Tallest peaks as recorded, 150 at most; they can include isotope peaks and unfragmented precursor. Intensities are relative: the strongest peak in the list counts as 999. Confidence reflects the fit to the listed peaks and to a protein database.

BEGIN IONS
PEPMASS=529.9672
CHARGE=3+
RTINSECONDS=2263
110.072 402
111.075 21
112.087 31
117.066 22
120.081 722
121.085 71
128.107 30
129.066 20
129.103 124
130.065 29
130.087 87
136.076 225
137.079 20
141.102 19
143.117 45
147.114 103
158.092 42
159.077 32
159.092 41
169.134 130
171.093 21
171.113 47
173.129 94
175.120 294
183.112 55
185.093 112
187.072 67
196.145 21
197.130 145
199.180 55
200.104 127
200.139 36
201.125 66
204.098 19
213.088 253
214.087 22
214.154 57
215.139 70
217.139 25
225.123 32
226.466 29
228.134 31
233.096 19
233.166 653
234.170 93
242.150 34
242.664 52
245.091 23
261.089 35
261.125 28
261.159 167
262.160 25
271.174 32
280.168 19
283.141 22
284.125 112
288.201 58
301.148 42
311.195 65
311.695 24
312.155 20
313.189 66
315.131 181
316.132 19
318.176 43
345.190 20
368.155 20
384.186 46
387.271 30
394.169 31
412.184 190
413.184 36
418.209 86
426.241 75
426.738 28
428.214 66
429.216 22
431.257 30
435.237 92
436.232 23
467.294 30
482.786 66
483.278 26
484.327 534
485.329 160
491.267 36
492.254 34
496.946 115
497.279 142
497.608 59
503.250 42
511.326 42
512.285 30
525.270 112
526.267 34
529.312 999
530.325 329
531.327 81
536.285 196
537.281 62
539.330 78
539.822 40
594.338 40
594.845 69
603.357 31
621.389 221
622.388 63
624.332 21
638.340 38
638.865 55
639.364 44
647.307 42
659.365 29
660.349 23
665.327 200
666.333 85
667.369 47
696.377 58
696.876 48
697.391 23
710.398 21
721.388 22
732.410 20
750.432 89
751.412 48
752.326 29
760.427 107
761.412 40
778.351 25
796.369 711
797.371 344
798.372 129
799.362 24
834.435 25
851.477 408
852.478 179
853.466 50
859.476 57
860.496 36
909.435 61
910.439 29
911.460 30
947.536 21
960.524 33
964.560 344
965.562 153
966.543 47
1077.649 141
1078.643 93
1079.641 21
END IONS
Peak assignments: 175.120 -> y1+ | 288.201 -> y2+ | 387.271 -> y3+ | 484.327 -> y4+ | 242.664 -> y4++ | 621.389 -> y5+ | 311.195 -> y5++ | 750.432 -> y6+ | 851.477 -> y7+ | 426.241 -> y7++ | 964.560 -> y8+ | 482.786 -> y8++ | 1077.649 -> y9+ | 539.330 -> y9++ | 603.357 -> y10++ | 638.865 -> y11++ | 696.377 -> y12++ | 496.946 -> y13+++ | 197.130 -> b2+ | 312.155 -> b3+ | 624.332 -> b6+ | 158.092 -> y1-NH3+ | 271.174 -> y2-NH3+ | 467.294 -> y4-NH3+ | 732.410 -> y6-H2O+ | 834.435 -> y7-NH3+ | 947.536 -> y8-NH3+ | 594.338 -> y10-H2O++ | 594.845 -> y10-NH3++ | 169.134 -> a2+ | 284.125 -> internal PDA | 313.189 -> internal AQI | 315.131 -> internal DAQ | 368.155 -> internal TEH | 412.184 -> internal PDAQ | 428.214 -> internal DAQI | 525.270 -> internal PDAQI | 110.072 -> imm. H | 112.087 -> imm. R-NH3 | 111.075 -> imm. H iso1 | 311.695 -> y5++ iso1 | 316.132 -> internal DAQ iso1 | 413.184 -> internal PDAQ iso1 | 429.216 -> internal DAQI iso1 | 485.329 -> y4+ iso1 | 497.279 -> y13+++ iso1 | 622.388 -> y5+ iso1 | 639.364 -> y11++ iso1 | 696.876 -> y12++ iso1 | 852.478 -> y7+ iso1 | 965.562 -> y8+ iso1 | 1078.643 -> y9+ iso1 | 1079.641 -> y9+ iso2
Leading candidate: VPDAQIITEHPVIR
Chance of being right: 0.99
Alternatives: none
Modifications: none
Formula: C71H118N20O21
Monoisotopic mass: 1586.8780 Da
Cleavages seen: 13 of 13
Measured neutral mass: 1586.880 Da
Order taken from the database: none

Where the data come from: The peptides result from digestion with trypsin. Fragmentation was done with HCD.